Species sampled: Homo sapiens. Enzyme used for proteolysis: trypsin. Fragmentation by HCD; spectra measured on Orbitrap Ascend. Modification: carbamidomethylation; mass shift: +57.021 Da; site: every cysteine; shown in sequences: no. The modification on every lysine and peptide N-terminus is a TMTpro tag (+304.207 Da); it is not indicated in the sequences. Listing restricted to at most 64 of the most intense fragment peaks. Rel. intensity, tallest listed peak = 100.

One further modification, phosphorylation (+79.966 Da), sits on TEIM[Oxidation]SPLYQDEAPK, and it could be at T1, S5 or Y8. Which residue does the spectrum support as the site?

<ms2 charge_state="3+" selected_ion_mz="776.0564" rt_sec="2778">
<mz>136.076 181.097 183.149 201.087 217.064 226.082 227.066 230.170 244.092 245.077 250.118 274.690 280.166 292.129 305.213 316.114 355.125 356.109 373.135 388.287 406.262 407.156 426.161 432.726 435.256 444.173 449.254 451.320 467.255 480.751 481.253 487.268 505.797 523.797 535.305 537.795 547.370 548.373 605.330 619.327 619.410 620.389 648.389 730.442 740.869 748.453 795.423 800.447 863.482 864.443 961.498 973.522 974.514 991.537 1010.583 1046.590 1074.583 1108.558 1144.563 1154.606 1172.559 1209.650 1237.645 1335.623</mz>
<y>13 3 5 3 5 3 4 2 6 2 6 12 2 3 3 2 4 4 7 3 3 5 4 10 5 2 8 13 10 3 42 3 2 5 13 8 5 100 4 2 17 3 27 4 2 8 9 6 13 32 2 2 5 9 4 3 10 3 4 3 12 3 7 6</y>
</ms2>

The modification is assigned to S5: TEIM[Oxidation]S[Phospho]PLYQDEAPK. Fits S5, not Y8: y7 at 1154.606 and b7 at 1172.559. It is S5, and not T1, that fits b2 at 535.305, b3 at 648.389 and b4 at 795.423.

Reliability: very strong, 99%
What each peak is: 451.32 -> y1, 548.37 -> y2, 274.69 -> y2^2+, 619.41 -> y3, 748.45 -> y4, 863.48 -> y5, 991.54 -> y6, 1154.61 -> y7, 406.26 -> b1, 535.31 -> b2, 648.39 -> b3, 795.42 -> b4, 1172.56 -> b7, 1335.62 -> b8, 730.44 -> y4-18, 973.52 -> y6-18, 974.51 -> y6-17, 487.27 -> y6-18^2+, 864.44 -> b5-98, 961.50 -> b6-98, 1074.58 -> b7-98, 1108.56 -> b7-64, 1237.65 -> b8-98, 620.39 -> a3, 1144.56 -> a7, 201.09 -> internal EA, 227.07 -> internal DE-18, 244.09 -> internal QD, 245.08 -> internal DE, 292.13 -> internal YQ, 316.11 -> internal DEA, 355.13 -> internal QDE-18, 373.14 -> internal QDE, 407.16 -> internal YQD, 444.17 -> internal QDEA, 136.08 -> imm(Y), 305.21 -> intact tag